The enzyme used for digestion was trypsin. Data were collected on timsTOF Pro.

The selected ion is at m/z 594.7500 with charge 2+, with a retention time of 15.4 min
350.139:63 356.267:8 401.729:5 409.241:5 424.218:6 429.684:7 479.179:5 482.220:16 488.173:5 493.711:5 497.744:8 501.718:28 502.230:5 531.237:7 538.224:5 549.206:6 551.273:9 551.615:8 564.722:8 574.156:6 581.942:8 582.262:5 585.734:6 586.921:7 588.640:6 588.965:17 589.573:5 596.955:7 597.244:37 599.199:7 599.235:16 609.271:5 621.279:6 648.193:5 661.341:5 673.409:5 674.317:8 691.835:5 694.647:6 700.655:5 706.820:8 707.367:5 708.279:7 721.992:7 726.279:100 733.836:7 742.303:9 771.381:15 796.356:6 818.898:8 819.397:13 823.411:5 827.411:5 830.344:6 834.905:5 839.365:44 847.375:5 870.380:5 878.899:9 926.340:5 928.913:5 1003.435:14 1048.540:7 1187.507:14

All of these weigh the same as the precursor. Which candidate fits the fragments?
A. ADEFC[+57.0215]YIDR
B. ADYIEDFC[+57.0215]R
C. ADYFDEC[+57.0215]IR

ADYIEDFC[+57.0215]R, listed as B.

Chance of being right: 0.99
Interpreted peaks: {"350.139": "b3", "482.220": "y3", "501.718": "y7++", "597.244": "y4", "708.279": "y5-H2O", "726.279": "y5", "839.365": "y6"}